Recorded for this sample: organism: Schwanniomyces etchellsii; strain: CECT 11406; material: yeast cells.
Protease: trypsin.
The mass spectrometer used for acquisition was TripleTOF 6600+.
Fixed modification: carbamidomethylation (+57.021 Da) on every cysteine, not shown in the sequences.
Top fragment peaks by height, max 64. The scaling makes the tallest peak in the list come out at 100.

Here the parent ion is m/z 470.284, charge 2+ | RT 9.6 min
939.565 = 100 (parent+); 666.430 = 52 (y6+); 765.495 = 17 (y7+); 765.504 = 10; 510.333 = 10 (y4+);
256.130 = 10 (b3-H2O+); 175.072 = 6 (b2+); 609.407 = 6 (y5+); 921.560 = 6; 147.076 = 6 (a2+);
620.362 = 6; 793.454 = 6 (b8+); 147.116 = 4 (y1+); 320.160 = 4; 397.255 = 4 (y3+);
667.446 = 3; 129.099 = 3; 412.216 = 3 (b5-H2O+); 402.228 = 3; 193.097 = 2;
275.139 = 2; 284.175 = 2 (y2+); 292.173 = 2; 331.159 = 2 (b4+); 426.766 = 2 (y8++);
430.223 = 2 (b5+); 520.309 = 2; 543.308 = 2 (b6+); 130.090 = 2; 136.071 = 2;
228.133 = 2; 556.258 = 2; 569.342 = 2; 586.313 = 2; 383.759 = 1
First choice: SSVGVIIHK
Estimated probability: 0.99
Modified residues: none
Molecular formula: C42H74N12O12
Explained intensity: 81%
Cleavages seen: 8 of 8
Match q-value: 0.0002
Precursor neutral mass: 938.553 Da